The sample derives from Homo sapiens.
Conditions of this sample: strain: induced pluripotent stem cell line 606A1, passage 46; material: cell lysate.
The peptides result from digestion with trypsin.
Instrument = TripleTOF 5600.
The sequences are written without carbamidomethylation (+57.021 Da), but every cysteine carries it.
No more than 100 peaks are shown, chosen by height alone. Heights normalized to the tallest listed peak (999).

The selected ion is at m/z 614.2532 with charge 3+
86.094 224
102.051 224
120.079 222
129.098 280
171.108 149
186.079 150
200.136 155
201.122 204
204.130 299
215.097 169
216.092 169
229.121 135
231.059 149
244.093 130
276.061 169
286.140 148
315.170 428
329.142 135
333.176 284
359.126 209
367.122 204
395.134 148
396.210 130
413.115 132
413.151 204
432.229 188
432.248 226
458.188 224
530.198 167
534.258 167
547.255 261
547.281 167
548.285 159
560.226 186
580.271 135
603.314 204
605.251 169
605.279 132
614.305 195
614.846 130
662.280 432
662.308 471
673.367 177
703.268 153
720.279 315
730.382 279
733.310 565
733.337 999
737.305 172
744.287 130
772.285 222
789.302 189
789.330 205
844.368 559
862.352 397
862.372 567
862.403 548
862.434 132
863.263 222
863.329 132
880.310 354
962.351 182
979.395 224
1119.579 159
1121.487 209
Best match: VDENFDCVEADDVEGK
Estimated probability: 99%
Mods: only the fixed ones
Calculated monoisotopic mass: 1839.7469 Da
Precursor mass error: -4.9 ppm
Share of listed intensity explained: 44%
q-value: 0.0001
From protein: Histone acetyltransferase type B catalytic subunit (HAT1, O14929)
Location: 95-110
Measured neutral mass: 1839.738 Da
Peak assignments: y2 at 204.130; y3 at 333.176; y4 at 432.248; y5 at 547.281; y6 at 662.308; y7 at 733.337; y8 at 862.372; y10 at 1121.487; b4 at 458.188; b5 at 605.251; b6 at 720.279; b7 at 880.310; b8 at 979.395; y3-H2O at 315.170; y8-H2O at 844.368; y15-H2O++ at 862.352; b6-NH3 at 703.268; b8-NH3 at 962.351; DD internal at 231.059; EN internal at 244.093; VEG internal at 286.140; imm(F) at 120.079